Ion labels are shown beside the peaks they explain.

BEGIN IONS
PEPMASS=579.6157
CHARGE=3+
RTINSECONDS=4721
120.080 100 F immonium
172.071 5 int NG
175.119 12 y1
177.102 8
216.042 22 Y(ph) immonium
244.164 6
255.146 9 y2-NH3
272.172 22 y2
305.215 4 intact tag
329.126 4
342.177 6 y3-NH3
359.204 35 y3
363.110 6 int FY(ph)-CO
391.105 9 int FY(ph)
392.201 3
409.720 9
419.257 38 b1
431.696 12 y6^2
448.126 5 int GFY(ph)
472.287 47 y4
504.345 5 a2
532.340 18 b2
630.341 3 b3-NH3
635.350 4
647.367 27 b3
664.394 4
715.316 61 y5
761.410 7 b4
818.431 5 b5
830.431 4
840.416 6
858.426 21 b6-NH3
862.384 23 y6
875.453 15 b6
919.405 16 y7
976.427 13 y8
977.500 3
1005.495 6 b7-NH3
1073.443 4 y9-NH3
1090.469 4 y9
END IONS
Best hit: (tmtpro)-NLDNGGFY(ph)ISPR [99%]
PTMs: a TMTpro tag on the N-terminus and phosphorylation on Y8 | Elemental formula: C68[13C]7H115N18[15N]2O25P | Calculated mass: 1735.8255 Da | Matched intensity: 92% | Bond coverage: 11 of 11 | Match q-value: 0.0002 | Residues the ladder does not order: none

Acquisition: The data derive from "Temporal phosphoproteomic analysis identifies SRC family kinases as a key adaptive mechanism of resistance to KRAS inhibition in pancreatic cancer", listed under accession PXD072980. Sample species: Homo sapiens. Experimental condition: strain: SU.86.86; material: pancreatic cancer cells. The digestion used trypsin. Instrument = Orbitrap Exploris 480; fragmentation = HCD.